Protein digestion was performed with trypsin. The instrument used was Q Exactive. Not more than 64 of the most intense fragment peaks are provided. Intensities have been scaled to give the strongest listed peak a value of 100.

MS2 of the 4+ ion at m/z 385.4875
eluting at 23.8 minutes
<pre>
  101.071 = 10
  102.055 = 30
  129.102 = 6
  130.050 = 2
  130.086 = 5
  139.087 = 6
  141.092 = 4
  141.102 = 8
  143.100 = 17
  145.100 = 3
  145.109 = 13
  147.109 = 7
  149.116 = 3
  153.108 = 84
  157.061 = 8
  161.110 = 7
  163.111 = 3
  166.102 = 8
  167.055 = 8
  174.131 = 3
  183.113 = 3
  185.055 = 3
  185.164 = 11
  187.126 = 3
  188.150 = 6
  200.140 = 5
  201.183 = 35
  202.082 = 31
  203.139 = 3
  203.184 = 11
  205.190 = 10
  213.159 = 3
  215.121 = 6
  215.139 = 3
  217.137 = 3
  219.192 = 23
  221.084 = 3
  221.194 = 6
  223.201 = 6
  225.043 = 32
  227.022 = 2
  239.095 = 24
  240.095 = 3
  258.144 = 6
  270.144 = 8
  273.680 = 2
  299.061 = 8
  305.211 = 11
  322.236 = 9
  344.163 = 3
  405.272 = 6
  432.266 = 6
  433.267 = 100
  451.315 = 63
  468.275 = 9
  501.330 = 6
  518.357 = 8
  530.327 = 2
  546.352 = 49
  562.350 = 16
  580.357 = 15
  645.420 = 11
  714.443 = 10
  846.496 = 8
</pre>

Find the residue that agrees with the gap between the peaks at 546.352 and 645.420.
The spacing of 99.068 matches valine (V), whose residue mass is 99.068.

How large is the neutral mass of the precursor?
Take the m/z, subtract 1.00728, multiply what remains by 4, and you get 1537.921 Da.

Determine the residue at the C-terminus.
K, lysine.

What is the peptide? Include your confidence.
(+304.21)-QLVSNLEK(+304.21)
Assignment confidence: 0.99

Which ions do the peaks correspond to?
101.071 (imm(Q)), 102.055 (imm(E)), 305.211 (cleaved tag), 405.272 (a_1), 433.267 (b_1), 451.315 (y_1), 518.357 (a_2), 546.352 (b_2), 562.350 (y_2-H2O), 580.357 (y_2), 645.420 (b_3), 714.443 (b_4-H2O), 846.496 (b_5)

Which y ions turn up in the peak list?
y1 and y2.

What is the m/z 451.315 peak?
The ion y_1 accounts for m/z 451.315: the last residue (K), charge 1+.

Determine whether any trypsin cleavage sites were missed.
No missed sites.